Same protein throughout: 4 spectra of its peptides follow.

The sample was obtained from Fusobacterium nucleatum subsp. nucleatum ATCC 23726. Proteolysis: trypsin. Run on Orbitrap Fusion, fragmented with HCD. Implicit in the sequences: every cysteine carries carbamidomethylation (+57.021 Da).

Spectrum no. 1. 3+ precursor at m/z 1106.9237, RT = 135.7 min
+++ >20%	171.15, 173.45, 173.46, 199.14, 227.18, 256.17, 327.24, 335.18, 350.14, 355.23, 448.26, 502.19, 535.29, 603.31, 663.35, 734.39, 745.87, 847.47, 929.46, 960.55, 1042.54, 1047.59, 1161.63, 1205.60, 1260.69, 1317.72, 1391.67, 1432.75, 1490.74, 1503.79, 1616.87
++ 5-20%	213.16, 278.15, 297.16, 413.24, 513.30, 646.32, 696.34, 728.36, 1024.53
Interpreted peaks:
* 278.15 = y2+
* 335.18 = y3+
* 448.26 = y4+
* 535.29 = y5+
* 663.35 = y6+
* 734.39 = y7+
* 847.47 = y8+
* 960.55 = y9+
* 1047.59 = y10+
* 1161.63 = y11+
* 1260.69 = y12+
* 1317.72 = y13+
* 1432.75 = y14+
* 1503.79 = y15+
* 1616.87 = y16+
* 199.14 = b2+
* 256.17 = b3+
* 355.23 = b4+
* 513.30 = b6+
* 929.46 = b10+
* 1042.54 = b11+
* 1205.60 = b12+
* 1391.67 = b14+
* 1490.74 = b15+
* 646.32 = y6-NH3+
* 1024.53 = b11-H2O+
* 171.15 = a2+
* 327.24 = a4+
* 213.16 = int VI
* 227.18 = int IL
* 350.14 = int YAD
* 413.24 = int ILAD
Best match: VVGVSATGEELYADVVILADGVNSLLAQSLGMK
Confidence: 99%

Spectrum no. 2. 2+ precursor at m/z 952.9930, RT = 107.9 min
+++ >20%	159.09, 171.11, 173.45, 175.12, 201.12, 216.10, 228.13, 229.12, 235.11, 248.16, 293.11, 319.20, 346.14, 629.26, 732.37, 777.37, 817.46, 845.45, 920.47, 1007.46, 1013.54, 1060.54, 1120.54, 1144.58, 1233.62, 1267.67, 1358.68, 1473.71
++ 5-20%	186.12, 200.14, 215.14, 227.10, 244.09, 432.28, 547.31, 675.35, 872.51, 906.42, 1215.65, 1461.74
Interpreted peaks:
* 248.16 = y2+
* 319.20 = y3+
* 432.28 = y4+
* 547.31 = y5+
* 1060.54 = y10+
* 675.35 = b5+
* 732.37 = b6+
* 845.45 = b7+
* 1013.54 = b9+
* 1144.58 = b10+
* 1358.68 = b12+
* 1473.71 = b13+
* 817.46 = a7+
* 346.14 = int MVD
* 629.26 = int PAMVDD
Best match: REIFEGLPAMVDDIATK
Confidence: 99%
Probably mixed in: TNNLDLLITESAGLCNR (2+), giving y1+ 175.12, b2+ 216.10, y7+ 777.37, y8+ 906.42, y9+ 1007.46, y10+ 1120.54, y11+ 1233.62, y13+ 1461.74

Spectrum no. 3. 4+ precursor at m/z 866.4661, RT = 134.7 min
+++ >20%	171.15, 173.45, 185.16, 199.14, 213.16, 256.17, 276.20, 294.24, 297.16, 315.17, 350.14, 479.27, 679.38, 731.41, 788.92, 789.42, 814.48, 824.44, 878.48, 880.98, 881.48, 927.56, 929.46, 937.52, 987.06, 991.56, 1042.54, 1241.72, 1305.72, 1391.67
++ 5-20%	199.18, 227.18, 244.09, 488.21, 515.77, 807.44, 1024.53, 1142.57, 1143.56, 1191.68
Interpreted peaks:
* 479.27 = y4+
* 679.38 = y6+
* 807.44 = y7+
* 878.48 = y8+
* 991.56 = y9+
* 1191.68 = y11+
* 1305.72 = y12+
* 731.41 = y14++
* 788.92 = y15++
* 824.44 = y16++
* 880.98 = y17++
* 937.52 = y18++
* 987.06 = y19++
* 199.14 = b2+
* 256.17 = b3+
* 929.46 = b10+
* 1042.54 = b11+
* 1391.67 = b14+
* 789.42 = y7-H2O+
* 814.48 = y8-CH4SO+
* 927.56 = y9-CH4SO+
* 1241.72 = y12-CH4SO+
* 1024.53 = b11-H2O+
* 171.15 = a2+
* 185.16 = int VI-CO
* 199.18 = int IL-CO
* 213.16 = int VI
* 227.18 = int IL
* 244.09 = int ADG
* 297.16 = int NSL-H2O
* 315.17 = int NSL
* 350.14 = int YAD
* 881.48 = y17++ isotope
Best match: VVGVSATGEELYADVVILADGVNSLLAQSLGM(ox)KK
Confidence: 99%

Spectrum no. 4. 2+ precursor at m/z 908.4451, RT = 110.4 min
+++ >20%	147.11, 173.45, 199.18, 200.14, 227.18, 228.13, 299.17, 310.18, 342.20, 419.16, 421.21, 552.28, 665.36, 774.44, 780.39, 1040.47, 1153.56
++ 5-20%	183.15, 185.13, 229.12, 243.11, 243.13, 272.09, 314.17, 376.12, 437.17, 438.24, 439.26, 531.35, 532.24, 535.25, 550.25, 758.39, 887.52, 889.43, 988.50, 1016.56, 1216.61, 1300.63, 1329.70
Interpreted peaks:
* 147.11 = y1+
* 310.18 = y2+
* 438.24 = y3+
* 552.28 = y4+
* 665.36 = y5+
* 780.39 = y6+
* 1040.47 = y8+
* 1153.56 = y9+
* 1300.63 = y10+
* 227.18 = b2+
* 342.20 = b3+
* 421.21 = y3-NH3+
* 535.25 = y4-NH3+
* 199.18 = a2+
* 229.12 = int ID
* 243.11 = int NQ
* 376.12 = int MED
* 437.17 = int DSSF
Best match: LIDSSFIMEDLNQYK
Confidence: 99%
Probably mixed in: NLALEMQEIGADSIAIK (2+), giving b2+ 228.13, b3+ 299.17, y5+ 531.35, y8+ 774.44, y9+ 887.52, y10+ 1016.56

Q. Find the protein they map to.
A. FAD dependent oxidoreductase (fixC, D5REM2).

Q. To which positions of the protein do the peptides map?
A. VVGVSATGEELYADVVILADGVNSLLAQSLGMK (142-174), VVGVSATGEELYADVVILADGVNSLLAQSLGMKK (142-175), LIDSSFIMEDLNQYK (352-366), REIFEGLPAMVDDIATK (375-391).

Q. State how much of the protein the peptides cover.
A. Covered: 66 of 431 residues = 15%.